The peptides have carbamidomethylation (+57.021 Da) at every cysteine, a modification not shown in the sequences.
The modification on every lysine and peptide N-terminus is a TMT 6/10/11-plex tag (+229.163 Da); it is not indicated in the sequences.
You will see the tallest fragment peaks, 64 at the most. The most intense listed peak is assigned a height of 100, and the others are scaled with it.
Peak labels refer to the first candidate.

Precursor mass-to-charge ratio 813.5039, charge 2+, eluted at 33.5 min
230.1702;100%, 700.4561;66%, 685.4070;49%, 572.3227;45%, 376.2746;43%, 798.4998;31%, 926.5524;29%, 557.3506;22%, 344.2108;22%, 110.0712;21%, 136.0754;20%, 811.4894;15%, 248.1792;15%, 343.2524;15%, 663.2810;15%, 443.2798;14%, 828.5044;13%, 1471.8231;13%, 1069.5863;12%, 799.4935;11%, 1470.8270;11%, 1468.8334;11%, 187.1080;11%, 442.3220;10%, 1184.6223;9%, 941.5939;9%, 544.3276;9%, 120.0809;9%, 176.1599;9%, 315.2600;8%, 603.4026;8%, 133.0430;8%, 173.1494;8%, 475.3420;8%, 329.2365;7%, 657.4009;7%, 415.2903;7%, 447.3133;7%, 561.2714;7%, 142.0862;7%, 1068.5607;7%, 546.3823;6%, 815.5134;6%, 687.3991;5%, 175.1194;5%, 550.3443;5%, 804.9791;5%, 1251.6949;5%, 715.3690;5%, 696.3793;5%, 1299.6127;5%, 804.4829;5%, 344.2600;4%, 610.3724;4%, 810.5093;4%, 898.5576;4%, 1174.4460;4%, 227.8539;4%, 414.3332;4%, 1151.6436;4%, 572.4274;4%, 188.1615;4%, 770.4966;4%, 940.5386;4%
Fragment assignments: 230.1702 (cleaved tag); 700.4561 (y5); 685.4070 (b4); 572.3227 (b3); 376.2746 (y1); 798.4998 (b5); 926.5524 (b6); 344.2108 (b1); 811.4894 (y6-NH3); 443.2798 (b2); 828.5044 (y6); 941.5939 (y7); 544.3276 (a3); 603.4026 (y4); 475.3420 (y2); 415.2903 (a2); 546.3823 (y3); 804.9791 (parent-NH3++); 804.4829 (parent-H2O++); 898.5576 (a6); 1151.6436 (b9); 770.4966 (a5)
Call: NVELIQPGAVK
Est. probability: 99%
Other contenders: n/a
Chemical formula: C68[13C]8H130N16[15N]2O20
Precursor mass error: +0.9 ppm
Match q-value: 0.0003
Protein match: Complement C3 (C3, P01024)
Organism: Homo sapiens
Neutral mass: 1624.993 Da
Termini: one end was not made by the enzyme

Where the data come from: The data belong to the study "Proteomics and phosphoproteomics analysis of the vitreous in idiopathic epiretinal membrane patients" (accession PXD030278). Biological source: Homo sapiens. Experimental condition: material: vitreous humor. Proteolysis was carried out with trypsin. The measurements used Orbitrap Exploris 480 as the mass spectrometer and HCD for fragmentation.